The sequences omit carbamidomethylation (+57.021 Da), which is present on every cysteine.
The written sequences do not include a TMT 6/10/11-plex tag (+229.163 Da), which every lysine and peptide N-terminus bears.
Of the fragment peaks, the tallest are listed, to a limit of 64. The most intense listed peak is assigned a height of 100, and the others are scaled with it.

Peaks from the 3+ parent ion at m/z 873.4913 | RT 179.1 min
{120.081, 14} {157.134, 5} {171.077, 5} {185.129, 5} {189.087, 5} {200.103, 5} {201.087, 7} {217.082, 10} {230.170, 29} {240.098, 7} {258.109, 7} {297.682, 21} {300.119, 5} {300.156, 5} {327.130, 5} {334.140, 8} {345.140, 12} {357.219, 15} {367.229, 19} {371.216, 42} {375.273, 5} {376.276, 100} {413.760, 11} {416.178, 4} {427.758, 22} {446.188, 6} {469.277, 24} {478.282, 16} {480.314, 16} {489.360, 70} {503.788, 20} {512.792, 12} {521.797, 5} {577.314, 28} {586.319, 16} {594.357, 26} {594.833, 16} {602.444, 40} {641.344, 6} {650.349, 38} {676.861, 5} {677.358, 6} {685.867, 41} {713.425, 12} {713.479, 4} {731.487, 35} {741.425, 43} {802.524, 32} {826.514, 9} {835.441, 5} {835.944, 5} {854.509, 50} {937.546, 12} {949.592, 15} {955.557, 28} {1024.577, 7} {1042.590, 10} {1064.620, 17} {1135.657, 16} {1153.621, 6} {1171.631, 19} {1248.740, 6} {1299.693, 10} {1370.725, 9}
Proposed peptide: HLNFLTSEQALADFAELIK - 99%
Formula: C115[13C]8H194N26[15N]2O34
Explained intensity: 94%
Backbone bonds with an ion: 18 of 18
Protein match: Lysosomal Pro-X carboxypeptidase (PRCP, P42785)
Taxon: Homo sapiens
Neutral mass: 2617.452 Da
Order not shown by the fragments: none
Fragment assignments: 376.276 y1 | 489.360 y2 | 602.444 y3 | 731.487 y4 | 802.524 y5 | 949.592 y6 | 1064.620 y7 | 1135.657 y8 | 1248.740 y9 | 367.229 b1 | 480.314 b2 | 594.357 b3 | 297.682 b3++ | 741.425 b4 | 371.216 b4++ | 854.509 b5 | 427.758 b5++ | 955.557 b6 | 478.282 b6++ | 1042.590 b7 | 521.797 b7++ | 1171.631 b8 | 586.319 b8++ | 1299.693 b9 | 650.349 b9++ | 1370.725 b10 | 685.867 b10++ | 835.441 b13++ | 713.479 y4-H2O | 937.546 b6-H2O | 469.277 b6-H2O++ | 1024.577 b7-H2O | 512.792 b7-H2O++ | 1153.621 b8-H2O | 577.314 b8-H2O++ | 641.344 b9-H2O++ | 676.861 b10-H2O++ | 677.358 b10-NH3++ | 713.425 a4 | 826.514 a5 | 157.134 int AL-CO | 171.077 int TS-H2O | 185.129 int AL | 189.087 int TS | 200.103 int QA | 201.087 int AE | 217.082 int SE | 240.098 int EQ-H2O | 258.109 int EQ | 300.156 int LAD | 327.130 int SEQ-H2O | 334.140 int ADF | 345.140 int SEQ | 416.178 int SEQA | 446.188 int TSEQ | 120.081 immonium F | 230.170 intact tag | 835.944 b13++ 13C

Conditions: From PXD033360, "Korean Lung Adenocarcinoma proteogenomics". Biological source: Homo sapiens. The protein sample was treated with trypsin for digestion. Tandem mass spectra were obtained on Q Exactive by means of HCD fragmentation.